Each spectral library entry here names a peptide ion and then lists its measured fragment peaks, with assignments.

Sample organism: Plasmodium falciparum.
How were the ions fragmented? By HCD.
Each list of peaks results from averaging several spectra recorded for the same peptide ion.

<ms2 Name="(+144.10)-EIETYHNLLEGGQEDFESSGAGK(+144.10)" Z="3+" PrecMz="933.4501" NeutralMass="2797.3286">
<Mz>1041.499 936.939 928.933 926.470 879.426 843.439 780.392 779.400 762.378 759.392 752.395 722.365 693.854 650.359 633.339 629.335 617.325 607.323 599.317 572.792 563.328 558.793 516.750 502.253 476.295 459.228 445.231 419.273 402.246 348.237 291.215 274.151 252.109 228.134 175.119 145.108 136.075 110.071</Mz>
<ab>13 15 4 25 6 5 31 30 37 8 11 5 16 77 5 21 25 14 44 84 53 38 100 27 46 49 15 20 7 49 49 17 8 8 9 24 15 33</ab>
<ann>"y9" "b15^2" "" "y8" "b14^2" "" "b5" "y7" "b5-H2O" "" "a5" "b11^2" "b10^2" "y6" "y6-NH3" "b9^2" "b4" "" "b4-H2O" "b8^2" "y5" "" "" "" "y4" "b6^2" "" "y3" "y3-NH3" "y2" "y1" "b1" "int HN" "int NL" "" "whole tag" "Y immonium" "H immonium"</ann>
</ms2>
Reliability: 0.99

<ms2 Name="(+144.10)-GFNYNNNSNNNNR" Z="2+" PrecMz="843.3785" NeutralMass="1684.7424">
<Mz>1224.510 1061.441 947.400 946.410 854.393 835.362 834.865 833.354 832.369 826.849 826.349 740.349 719.311 718.323 632.276 626.307 598.312 518.240 517.248 500.222 464.231 463.243 435.248 403.205 386.179 349.199 321.205 291.215 289.162 272.136 255.109 229.093 212.067 202.130 184.072 175.119 174.135 158.092 145.109 136.076</Mz>
<ab>12 17 13 21 11 41 19 13 17 14 9 21 14 19 14 38 43 22 42 11 17 100 19 36 13 20 24 21 42 38 11 14 15 42 9 27 25 9 14 11</ab>
<ann>"" "" "y8 13C" "y8" "b6" "" "parent-NH3^2" "" "y7" "" "" "b5" "" "y6" "" "b4" "a4" "" "y4" "y4-NH3" "" "b3" "a3" "y3" "y3-NH3" "b2" "a2" "" "y2" "y2-NH3" "" "int NN" "" "b1" "" "y1" "a1" "y1-NH3" "whole tag" "Y immonium"</ann>
</ms2>
Reliability: 0.99

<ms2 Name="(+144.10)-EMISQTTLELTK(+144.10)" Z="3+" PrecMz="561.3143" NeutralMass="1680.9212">
<Mz>917.458 899.447 816.410 747.480 733.372 715.361 634.394 622.339 616.383 605.313 587.302 518.280 505.350 490.286 459.233 450.227 408.708 405.260 405.195 404.301 392.265 388.270 291.216 274.154 258.195 243.135 228.183 215.140 197.130 187.145 185.093 175.120 167.082 159.092 145.109 136.076 129.103 110.072 102.055 101.072</Mz>
<ab>9 6 11 12 12 9 30 6 14 15 19 40 41 8 15 16 11 6 31 14 73 14 100 12 7 12 7 18 7 12 12 7 8 6 23 27 9 25 10 9</ab>
<ann>"b7-H2O" "" "b6-H2O" "y5" "b5" "b5-H2O" "y4" "" "y4-H2O" "b4" "b4-H2O" "b3" "y3" "a3" "" "" "" "" "b2" "" "y2" "" "y1" "b1" "" "int LE" "" "int TL" "int TL-H2O" "int TL-CO" "" "" "" "" "whole tag" "" "" "" "E immonium" "Q immonium"</ann>
</ms2>
Reliability: 0.99

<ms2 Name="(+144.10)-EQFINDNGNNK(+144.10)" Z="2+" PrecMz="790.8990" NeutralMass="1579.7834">
<Mz>1437.690 1041.537 1033.516 920.432 902.413 891.438 782.390 776.411 692.348 691.361 673.344 662.367 634.373 576.326 559.298 549.282 521.286 519.305 405.260 402.213 392.265 388.235 374.218 309.085 291.216 274.153 246.158 243.110 230.078 229.094 228.183 216.099 212.068 184.072 175.120 145.109 136.076 136.062 129.103 110.072</Mz>
<ab>10 17 15 27 13 21 27 15 13 39 11 32 11 80 9 100 45 14 37 66 13 8 9 8 80 53 29 8 15 22 18 8 19 14 11 41 25 9 16 24</ab>
<ann>"" "" "" "" "y7-NH3" "b6" "parent-NH3^2" "b5" "" "" "y5-NH3" "b4" "a4" "y4" "y4-NH3" "b3" "a3" "y3" "y2" "b2" "" "y2-NH3" "a2" "" "y1" "b1" "a1" "" "int ND" "int NN" "" "" "" "" "" "whole tag" "" "" "" ""</ann>
</ms2>
Reliability: 0.99

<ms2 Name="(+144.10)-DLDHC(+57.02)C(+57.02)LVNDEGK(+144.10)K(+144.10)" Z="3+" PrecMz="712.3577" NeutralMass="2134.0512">
<Mz>1077.614 995.985 978.549 938.472 882.426 864.503 824.415 785.337 755.885 749.477 731.465 706.685 706.355 675.868 625.305 620.434 597.311 579.265 539.312 529.729 515.733 489.777 488.248 484.225 473.188 459.191 427.683 401.686 393.172 382.178 379.175 375.242 373.220 366.236 313.157 310.721 291.216 260.137 145.108 110.071</Mz>
<ab>11 22 31 8 7 14 38 7 19 20 10 37 23 11 27 32 14 6 11 17 18 17 100 11 34 24 25 10 14 15 11 37 6 38 8 20 27 17 14 15</ab>
<ann>"y7" "" "y6" "y13^2" "" "y5" "y11^2" "b5" "y10^2" "y4" "y4-H2O" "parent-NH3^3" "parent-H2O^3" "y9^2" "b4" "y3" "a4" "b8^2" "y7^2" "b7^2" "" "y6^2" "b3" "" "b6^2" "" "" "" "b5^2" "" "" "y4^2" "b2" "y4-H2O^2" "b4^2" "y3^2" "y1" "b1" "whole tag" "H immonium"</ann>
</ms2>
Reliability: 0.99

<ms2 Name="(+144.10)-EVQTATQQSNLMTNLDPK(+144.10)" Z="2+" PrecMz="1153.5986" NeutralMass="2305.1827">
<Mz>1231.614 1137.545 1136.560 1030.532 1016.039 919.503 902.472 884.464 791.440 774.417 756.406 673.368 662.329 655.357 645.304 602.331 584.320 552.330 551.262 501.282 493.243 436.232 405.259 388.269 387.268 386.264 373.222 370.258 345.226 301.199 291.216 274.153 246.158 230.115 228.183 228.135 175.118 173.501 145.109 110.071</Mz>
<ab>2 2 3 2 4 1 4 3 1 3 5 6 38 5 2 6 7 1 3 11 2 3 2 100 2 1 10 2 1 2 18 10 4 2 3 1 3 2 6 1</ab>
<ann>"b10" "" "" "b8" "" "" "b7" "b7-H2O" "" "b6" "b6-H2O" "b5" "" "b5-H2O" "" "b4" "b4-H2O" "" "" "b3" "" "" "" "y2" "" "" "b2" "y2-H2O" "a2" "" "y1" "b1" "a1" "int QT" "" "int VQ" "" "" "whole tag" ""</ann>
</ms2>
Reliability: 0.99